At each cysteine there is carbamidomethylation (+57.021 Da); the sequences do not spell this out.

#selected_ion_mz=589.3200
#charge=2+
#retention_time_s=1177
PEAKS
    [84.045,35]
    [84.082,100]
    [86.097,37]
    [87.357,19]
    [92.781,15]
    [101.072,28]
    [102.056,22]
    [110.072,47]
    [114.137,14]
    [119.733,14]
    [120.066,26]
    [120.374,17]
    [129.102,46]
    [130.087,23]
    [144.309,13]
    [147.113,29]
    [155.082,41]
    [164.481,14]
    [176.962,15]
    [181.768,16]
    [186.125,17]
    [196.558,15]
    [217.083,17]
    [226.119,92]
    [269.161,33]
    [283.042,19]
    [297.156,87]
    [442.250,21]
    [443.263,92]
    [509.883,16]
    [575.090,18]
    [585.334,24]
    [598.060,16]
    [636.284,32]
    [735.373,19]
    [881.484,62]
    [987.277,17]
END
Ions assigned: imm(Q-NH3) 84.05, imm(K-NH3) 84.08, imm(Q) 101.07, y1-H2O 129.10, y1-NH3 130.09, y1 147.11, b2 155.08, b3 226.12, a4 269.16, b4 297.16, y4 443.26, y6 585.33, b9 735.37, y9 881.48
Suggested sequence: PGAAPAQAAPAQK (secure, 99%)
Backbone bonds with an ion: 6 of 12
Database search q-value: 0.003
Protein match: Bifunctional glutamate/proline--tRNA ligase (EPRS1, A0A671YUF6)
Residues: 957-969
Species: Sparus aurata
Observed mass: 1176.625 Da
Residues the ladder does not order: P1-G2, P5-Q7, P10-Q12

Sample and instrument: Taxon: Sparus aurata. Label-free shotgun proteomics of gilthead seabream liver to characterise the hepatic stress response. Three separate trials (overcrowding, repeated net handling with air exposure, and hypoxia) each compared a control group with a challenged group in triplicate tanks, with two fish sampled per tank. Liver proteins extracted in urea/thiourea/CHAPS, cleaned up, SP3 digestion with Trypsin/LysC; 500 ng peptides on nanoLC (50 cm C18 EASY-Spray) coupled to Q Exactive, positive-mode DDA top-10 HCD, label-free. Recorded for this sample: material: liver; trial: net handling; time: 45 days. Protein digestion was performed with trypsin. Which instrument? Q Exactive.